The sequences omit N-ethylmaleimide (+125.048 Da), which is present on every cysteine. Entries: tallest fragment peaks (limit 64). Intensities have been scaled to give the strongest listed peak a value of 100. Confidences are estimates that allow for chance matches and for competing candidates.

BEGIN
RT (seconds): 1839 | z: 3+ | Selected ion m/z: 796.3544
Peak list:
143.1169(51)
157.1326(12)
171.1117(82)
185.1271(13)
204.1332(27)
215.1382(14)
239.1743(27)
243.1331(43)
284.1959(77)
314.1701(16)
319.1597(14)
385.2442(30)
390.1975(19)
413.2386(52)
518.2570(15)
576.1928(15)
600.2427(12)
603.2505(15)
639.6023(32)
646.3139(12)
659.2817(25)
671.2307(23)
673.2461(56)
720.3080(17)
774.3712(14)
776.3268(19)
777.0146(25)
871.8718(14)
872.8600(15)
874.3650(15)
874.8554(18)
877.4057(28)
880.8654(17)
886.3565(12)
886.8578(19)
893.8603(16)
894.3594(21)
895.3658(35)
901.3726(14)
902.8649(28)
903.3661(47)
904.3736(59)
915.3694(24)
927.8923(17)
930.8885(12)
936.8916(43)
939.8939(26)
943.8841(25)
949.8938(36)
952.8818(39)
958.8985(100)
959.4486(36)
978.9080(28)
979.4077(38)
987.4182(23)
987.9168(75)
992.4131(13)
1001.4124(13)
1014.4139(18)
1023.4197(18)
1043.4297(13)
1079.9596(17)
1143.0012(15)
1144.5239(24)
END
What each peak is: -
Interpretation: unidentified
Measured neutral mass: 2386.041 Da

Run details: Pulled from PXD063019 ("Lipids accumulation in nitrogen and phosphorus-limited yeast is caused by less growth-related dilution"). Organisms in this study: Yarrowia lipolytica and Rhodotorula toruloides. Sample details: strain: IFO0880; material: cells; method: label-free data-dependent acquisition, Orbitrap Fusion Lumos. For digestion, trypsin was used. The method of fragmentation was HCD.